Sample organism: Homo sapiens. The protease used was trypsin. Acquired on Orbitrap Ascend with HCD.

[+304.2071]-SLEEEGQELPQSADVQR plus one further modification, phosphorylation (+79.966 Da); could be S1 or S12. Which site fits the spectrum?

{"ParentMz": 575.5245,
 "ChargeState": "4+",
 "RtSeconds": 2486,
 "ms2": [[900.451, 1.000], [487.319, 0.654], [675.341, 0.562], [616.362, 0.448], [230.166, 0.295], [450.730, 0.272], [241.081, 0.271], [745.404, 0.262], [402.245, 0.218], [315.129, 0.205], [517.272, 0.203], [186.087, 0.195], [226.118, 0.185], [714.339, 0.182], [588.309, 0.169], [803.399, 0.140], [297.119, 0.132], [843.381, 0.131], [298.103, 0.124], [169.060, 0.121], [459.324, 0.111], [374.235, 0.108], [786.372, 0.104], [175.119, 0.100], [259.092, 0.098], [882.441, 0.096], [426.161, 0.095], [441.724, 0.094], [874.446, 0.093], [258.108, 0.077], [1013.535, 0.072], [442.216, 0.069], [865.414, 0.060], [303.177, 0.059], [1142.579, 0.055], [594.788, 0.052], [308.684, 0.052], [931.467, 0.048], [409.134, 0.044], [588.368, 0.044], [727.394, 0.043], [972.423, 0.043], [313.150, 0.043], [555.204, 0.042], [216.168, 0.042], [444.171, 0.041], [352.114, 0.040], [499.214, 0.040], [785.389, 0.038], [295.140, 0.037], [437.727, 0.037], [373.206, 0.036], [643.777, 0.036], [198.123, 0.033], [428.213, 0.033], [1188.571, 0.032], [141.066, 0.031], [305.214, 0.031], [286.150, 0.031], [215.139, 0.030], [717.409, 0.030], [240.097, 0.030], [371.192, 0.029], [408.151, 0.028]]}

site: S1 | peptide: [+304.2071]-S[+79.9663]LEEEGQELPQSADVQR. Putting the modification on S1 matches y8++ at 450.730, y6 at 675.341 and y8 at 900.451; putting it on S12 does not.

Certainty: 0.99
Ions assigned:
y1 175.12
internal-GQ 186.09
internal-PQ-CO 198.12
internal-PQ 226.12
internal-QE-H2O 240.10
internal-EE-H2O 241.08
internal-QE 258.11
internal-EE 259.09
y2-NH3 286.15
internal-PQS-H2O 295.14
internal-EGQ-H2O 297.12
y2 303.18
cleaved tag 305.21
internal-PQS 313.15
internal-EGQ 315.13
internal-QEL 371.19
y3 402.25
internal-GQEL 428.21
y8-H2O++ 441.72
y8-NH3++ 442.22
internal-EEGQ 444.17
y8++ 450.73
b2-H3PO4 487.32
internal-PQSAD 499.21
y4 517.27
y5 588.31
b3-H3PO4 616.36
y6 675.34
b3 714.34
b4-H3PO4 745.40
y7-H2O 785.39
y7-NH3 786.37
y7 803.40
b4 843.38
b5-H3PO4 874.45
y8-H2O 882.44
y8 900.45
b6-H3PO4 931.47
b5 972.42
y9 1013.54
y10 1142.58
b8-H3PO4 1188.57